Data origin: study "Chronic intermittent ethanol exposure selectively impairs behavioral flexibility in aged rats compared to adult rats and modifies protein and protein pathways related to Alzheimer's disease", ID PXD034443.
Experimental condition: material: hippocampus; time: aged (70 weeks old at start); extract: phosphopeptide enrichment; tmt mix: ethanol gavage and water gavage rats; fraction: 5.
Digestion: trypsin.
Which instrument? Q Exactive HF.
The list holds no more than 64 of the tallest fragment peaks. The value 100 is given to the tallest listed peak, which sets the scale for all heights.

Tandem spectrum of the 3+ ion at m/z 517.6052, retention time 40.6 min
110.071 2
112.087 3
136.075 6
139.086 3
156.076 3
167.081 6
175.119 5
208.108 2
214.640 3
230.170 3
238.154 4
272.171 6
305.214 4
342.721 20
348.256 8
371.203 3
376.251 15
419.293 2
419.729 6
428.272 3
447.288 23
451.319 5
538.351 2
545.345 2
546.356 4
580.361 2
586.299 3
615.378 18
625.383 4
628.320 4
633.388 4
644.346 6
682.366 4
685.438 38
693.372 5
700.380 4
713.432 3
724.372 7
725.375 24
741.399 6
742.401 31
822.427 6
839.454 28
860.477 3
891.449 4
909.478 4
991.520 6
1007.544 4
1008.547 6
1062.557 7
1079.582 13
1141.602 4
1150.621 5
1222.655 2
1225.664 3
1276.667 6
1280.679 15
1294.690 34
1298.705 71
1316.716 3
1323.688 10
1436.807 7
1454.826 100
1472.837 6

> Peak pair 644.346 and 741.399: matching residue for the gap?
The match is proline (P): gap 97.053, residue mass 97.053.

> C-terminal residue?
R (arginine).

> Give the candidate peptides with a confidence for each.
[TMTpro]-AAVS[Phospho]PPSERPR
Est. probability: 99%

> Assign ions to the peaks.
447.288	b2
615.378	b4-H3PO4
376.251	b1
348.256	a1
724.372	y6-NH3
741.399	y6
272.171	y2
644.346	y5
419.729	y7²⁺
175.119	y1
305.214	whole tag
546.356	b3
428.272	y3
371.203	y6²⁺
214.640	y3²⁺
112.087	R-NH3 immonium
419.293	a2